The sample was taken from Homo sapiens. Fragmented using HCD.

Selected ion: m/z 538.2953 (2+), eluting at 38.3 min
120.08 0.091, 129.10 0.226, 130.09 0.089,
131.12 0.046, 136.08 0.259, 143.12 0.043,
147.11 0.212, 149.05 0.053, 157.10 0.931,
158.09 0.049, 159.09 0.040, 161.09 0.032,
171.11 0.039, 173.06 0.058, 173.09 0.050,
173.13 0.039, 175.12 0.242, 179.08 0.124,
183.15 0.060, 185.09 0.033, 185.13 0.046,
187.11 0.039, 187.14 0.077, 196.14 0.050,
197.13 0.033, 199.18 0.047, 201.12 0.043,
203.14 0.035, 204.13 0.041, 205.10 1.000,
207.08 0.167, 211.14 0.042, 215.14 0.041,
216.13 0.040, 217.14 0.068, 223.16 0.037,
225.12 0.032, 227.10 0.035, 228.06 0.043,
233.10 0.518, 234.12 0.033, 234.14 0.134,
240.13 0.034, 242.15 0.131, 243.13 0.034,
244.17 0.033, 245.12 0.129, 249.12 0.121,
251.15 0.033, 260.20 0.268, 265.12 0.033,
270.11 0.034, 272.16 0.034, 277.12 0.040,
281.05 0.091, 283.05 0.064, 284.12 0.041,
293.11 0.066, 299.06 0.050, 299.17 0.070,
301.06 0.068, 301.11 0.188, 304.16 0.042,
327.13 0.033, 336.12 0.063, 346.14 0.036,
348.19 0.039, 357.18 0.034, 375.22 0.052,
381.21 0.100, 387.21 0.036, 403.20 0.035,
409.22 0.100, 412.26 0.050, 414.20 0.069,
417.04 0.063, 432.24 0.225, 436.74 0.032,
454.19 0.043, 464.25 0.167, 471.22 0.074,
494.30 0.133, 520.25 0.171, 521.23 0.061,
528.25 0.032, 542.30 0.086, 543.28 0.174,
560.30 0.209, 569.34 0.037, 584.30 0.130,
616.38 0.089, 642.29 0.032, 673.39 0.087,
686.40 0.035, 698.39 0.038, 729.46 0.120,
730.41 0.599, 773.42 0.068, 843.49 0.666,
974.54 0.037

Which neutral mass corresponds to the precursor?
From (m/z − 1.00728) × 2 we get 1074.576 Da.

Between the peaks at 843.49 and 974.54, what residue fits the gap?
The interval measures 131.05 and matches methionine (M), residue mass 131.04.

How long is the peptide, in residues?
The peptide is 10 residues long.

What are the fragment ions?
147.11 = y1 +K, 260.20 = y2 +L, 375.22 = y3 +D, 432.24 = y4 +G, 560.30 = y5 +Q, 673.39 = y6 +I, 730.41 = y7 +G, 843.49 = y8 +L, 974.54 = y9 +M, 233.10 = b2 +TM, 403.20 = b4 +LG, 129.10 = y1-H2O, 130.09 = y1-NH3, 542.30 = y5-H2O, 543.28 = y5-NH3, 205.10 = a2, 299.17 = internal GIQ, 301.11 = internal QGD, 412.26 = internal LGIQ, 414.20 = internal IQGD

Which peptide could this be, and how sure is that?
TMLGIQGDLK
Reliability: very strong

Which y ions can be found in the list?
y1, y2, y3, y4, y5, y6, y7, y8 and y9.

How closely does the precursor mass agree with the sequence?
Taking 538.2944 as the calculated m/z, the error equals +1.6 ppm.